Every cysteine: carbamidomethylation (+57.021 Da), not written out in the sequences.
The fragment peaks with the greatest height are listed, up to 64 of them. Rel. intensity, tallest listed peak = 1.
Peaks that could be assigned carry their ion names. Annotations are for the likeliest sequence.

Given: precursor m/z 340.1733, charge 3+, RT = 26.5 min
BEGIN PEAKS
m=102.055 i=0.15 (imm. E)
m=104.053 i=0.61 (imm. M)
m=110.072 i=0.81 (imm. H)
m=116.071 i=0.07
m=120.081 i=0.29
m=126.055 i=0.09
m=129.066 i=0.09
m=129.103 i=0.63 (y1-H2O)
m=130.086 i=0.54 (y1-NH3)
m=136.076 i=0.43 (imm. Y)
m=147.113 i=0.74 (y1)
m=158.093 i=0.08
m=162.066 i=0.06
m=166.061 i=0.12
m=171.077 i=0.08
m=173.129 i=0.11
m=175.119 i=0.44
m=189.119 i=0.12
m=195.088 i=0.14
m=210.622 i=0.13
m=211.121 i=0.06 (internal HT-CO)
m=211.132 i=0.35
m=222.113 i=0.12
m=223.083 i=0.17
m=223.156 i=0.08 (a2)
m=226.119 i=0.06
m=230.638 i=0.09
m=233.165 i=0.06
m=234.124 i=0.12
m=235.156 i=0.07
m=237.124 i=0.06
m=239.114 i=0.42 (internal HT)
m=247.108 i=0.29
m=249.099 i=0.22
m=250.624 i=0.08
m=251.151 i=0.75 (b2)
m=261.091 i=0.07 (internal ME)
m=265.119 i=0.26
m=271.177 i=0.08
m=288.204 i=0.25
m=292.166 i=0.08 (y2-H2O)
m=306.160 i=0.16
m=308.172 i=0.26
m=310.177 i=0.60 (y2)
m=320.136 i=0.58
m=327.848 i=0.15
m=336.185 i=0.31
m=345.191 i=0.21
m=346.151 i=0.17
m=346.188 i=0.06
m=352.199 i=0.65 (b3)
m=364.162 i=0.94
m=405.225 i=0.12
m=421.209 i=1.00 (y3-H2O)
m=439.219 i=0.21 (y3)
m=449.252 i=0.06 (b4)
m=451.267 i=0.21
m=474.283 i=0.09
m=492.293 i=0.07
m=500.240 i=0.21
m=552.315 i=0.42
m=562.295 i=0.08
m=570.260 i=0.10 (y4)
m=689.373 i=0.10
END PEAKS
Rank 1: IHTPMEYK
Est. probability: 0.99
Modifications: none; Theoretical neutral mass: 1017.4954 Da; Cleavages seen: 6 of 7; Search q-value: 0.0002; Protein: Isocitrate dehydrogenase [NAD] subunit, mitochondrial (Idh3b, G3H450); Location: 115-122; Taxon: Cricetulus griseus; Measured neutral mass: 1017.498 Da; Residues whose order the peaks leave open: I1-H2

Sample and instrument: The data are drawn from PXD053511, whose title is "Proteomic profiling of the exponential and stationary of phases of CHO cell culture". The sample comes from Cricetulus griseus. The digestion used trypsin. Acquisition: HCD on Orbitrap Eclipse.